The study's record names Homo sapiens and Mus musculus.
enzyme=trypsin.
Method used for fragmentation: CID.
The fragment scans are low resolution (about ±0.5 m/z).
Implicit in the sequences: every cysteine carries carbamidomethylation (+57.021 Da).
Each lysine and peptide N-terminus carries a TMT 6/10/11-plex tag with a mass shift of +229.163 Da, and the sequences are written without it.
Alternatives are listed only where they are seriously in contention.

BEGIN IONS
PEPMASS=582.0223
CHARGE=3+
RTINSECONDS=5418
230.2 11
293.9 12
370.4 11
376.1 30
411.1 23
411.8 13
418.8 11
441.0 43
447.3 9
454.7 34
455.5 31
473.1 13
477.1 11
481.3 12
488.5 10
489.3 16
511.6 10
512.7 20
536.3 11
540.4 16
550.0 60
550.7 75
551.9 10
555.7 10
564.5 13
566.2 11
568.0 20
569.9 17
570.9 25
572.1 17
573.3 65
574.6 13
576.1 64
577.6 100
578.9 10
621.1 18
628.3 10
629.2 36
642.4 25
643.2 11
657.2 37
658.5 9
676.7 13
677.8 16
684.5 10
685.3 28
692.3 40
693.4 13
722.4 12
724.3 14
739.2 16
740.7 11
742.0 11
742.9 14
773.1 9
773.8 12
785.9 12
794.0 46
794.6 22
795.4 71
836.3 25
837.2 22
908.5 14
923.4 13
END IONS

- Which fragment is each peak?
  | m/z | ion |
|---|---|
| 576.1 | p-H2O+++ |
| 692.3 | b9++ |
| 657.2 | b8++ |
| 454.7 | b4++ |
| 642.4 | y6+ |
| 908.5 | b4+ |
| 742.0 | b10++ |
| 418.8 | y8++ |
| 643.2 | y6+ M+1 |
| 370.4 | y7++ |

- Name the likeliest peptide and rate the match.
  KFSSPPPLAVSR (confidence 99%)

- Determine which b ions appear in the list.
  b4, b8, b9 and b10.